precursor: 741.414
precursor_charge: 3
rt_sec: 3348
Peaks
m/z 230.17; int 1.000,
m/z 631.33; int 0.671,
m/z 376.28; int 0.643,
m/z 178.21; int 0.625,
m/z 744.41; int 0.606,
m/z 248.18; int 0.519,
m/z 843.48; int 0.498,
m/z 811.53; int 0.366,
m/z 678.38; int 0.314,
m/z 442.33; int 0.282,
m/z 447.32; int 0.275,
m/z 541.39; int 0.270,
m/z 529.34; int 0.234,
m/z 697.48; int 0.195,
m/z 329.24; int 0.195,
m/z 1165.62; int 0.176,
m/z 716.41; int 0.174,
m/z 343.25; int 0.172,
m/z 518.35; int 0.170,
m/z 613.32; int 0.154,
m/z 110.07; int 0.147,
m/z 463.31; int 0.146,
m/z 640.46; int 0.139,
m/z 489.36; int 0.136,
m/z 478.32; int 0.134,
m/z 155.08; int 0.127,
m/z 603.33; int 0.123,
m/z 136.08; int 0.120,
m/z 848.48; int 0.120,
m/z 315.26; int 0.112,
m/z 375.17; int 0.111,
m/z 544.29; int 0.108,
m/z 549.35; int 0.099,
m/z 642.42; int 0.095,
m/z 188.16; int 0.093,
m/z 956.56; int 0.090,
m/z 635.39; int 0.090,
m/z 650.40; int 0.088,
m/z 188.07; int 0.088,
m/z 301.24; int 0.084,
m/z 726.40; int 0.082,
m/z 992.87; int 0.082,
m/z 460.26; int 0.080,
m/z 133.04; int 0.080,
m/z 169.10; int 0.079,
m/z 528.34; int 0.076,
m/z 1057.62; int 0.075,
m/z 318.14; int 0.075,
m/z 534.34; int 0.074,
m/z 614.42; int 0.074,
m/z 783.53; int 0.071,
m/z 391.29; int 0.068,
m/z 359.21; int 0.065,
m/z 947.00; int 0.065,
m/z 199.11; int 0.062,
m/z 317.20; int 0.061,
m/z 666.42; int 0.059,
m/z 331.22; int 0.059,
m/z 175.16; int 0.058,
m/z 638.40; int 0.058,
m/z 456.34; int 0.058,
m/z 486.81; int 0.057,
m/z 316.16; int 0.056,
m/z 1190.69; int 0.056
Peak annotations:
376.28 → y1
447.32 → y2
518.35 → y3
678.38 → y4
848.48 → y6
1165.62 → y9
359.21 → b1
544.29 → b3
631.33 → b4
744.41 → b5
843.48 → b6
956.56 → b7
1057.62 → b8
613.32 → b4-H2O
726.40 → b5-H2O
331.22 → a1
603.33 → a4
716.41 → a5
318.14 → int PGY
375.17 → int PGYG
133.04 → immonium C(cam)
136.08 → immonium Y
230.17 → intact tag
Peptide: [TMT6plex]-EANSIVITPGYGLC[Carbamidomethyl]AAK[TMT6plex]
P(correct): 0.99
Formula: C93[13C]8H166N22[15N]2O29S
Calculated monoisotopic mass: 2221.2182 Da
Intensity explained: 51%
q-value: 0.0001
From protein: NAD(P) transhydrogenase, mitochondrial (Nnt, Q61941)
Residues: 923-939
Observed mass: 2221.220 Da
Residues the ladder does not order: A2-N3, P9-Y11, G12-L13

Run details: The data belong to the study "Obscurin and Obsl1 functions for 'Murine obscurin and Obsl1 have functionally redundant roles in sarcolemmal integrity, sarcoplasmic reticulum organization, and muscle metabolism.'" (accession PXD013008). The origin of the sample is Mus musculus. Sample conditions: run type: fraction series; material: soleus muscle. Protein cleavage by trypsin. Fragmentation by HCD; spectra measured on LTQ Orbitrap Elite.